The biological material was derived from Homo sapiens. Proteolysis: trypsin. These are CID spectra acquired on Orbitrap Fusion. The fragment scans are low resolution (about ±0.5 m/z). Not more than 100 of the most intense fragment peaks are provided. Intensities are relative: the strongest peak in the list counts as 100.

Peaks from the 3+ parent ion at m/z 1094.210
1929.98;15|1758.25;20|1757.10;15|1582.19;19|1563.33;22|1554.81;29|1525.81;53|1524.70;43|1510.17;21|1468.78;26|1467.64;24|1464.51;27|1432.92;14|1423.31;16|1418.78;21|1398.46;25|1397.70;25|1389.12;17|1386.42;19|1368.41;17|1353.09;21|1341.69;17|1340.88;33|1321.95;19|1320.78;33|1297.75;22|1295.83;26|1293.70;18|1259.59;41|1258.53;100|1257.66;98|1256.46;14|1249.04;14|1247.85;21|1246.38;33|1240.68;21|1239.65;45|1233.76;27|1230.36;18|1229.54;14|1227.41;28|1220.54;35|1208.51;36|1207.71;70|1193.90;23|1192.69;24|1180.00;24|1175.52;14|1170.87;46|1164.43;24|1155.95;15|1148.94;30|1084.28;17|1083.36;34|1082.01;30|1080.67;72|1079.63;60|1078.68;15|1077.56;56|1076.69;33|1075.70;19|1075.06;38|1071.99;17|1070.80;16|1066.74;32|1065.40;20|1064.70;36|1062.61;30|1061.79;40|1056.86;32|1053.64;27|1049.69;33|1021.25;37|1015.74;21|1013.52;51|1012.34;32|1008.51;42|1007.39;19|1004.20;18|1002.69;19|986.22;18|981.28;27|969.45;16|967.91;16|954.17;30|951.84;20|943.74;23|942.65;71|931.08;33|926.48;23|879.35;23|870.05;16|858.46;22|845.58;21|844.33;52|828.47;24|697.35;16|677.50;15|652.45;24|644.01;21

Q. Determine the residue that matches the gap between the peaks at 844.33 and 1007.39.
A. The spacing comes out at 163.06. That corresponds to tyrosine (Y), residue mass 163.06.

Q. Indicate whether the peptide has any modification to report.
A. Yes, the following: a TMT 6/10/11-plex tag on the N-terminus, carbamidomethylation on C2 and carbamidomethylation on C12.

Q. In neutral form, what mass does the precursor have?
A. First m/z − 1.00728, then × 3: 3279.608 Da.

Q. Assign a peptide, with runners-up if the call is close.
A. (tmt)-GC(cam)SYFYSYPAVC(cam)EFLQHNNLLSILR
Conf.: 99%

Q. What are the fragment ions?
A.
697.35: b4
828.47: y7
844.33: b5
942.65: y8
943.74: y8 13C
981.28: b14(2+)
1007.39: b6
1012.34: y17(2+)
1079.63: y9
1207.71: y10
1229.54: a8
1257.66: b8
1320.78: y11
1321.95: y11 13C
1340.88: b20(2+)
1524.70: b11